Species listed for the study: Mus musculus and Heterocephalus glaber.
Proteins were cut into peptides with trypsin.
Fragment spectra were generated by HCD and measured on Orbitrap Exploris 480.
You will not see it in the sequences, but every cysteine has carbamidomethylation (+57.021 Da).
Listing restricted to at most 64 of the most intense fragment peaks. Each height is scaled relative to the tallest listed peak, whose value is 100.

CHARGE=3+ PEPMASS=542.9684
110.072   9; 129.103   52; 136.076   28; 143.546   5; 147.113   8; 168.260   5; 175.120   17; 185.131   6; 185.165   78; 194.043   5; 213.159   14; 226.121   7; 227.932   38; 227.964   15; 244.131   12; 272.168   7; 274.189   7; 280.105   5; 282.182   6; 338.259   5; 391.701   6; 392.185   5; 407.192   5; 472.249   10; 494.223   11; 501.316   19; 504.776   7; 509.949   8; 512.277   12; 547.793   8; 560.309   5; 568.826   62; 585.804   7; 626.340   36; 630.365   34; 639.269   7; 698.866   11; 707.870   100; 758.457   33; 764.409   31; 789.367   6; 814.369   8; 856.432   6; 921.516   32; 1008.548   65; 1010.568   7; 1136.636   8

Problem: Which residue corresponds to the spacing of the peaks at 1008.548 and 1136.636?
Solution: Delta = 128.088; match: lysine (K) (residue mass 128.095).

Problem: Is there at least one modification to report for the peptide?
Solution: No, nothing to report.

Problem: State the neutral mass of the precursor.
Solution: With 1.00728 as the proton mass, (m/z − 1.00728) × 3 = 1625.883 Da.

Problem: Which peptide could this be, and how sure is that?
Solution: VIYDKSYKENIVR
Assignment confidence: 99%

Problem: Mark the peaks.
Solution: y1 175.120; y2 274.189; y4 501.316; y5 630.365; y6 758.457; y7 921.516; y8 1008.548; y8++ 504.776; y9 1136.636; y9++ 568.826; y10++ 626.340; y11++ 707.870; y11+++ 472.249; y12++ 764.409; b2 213.159; y9-NH3++ 560.309; y11-H2O++ 698.866; a2 185.165; internal-DK 244.131; internal-IYD 392.185; internal-YDK 407.192; internal-YDKS 494.223; immonium Y 136.076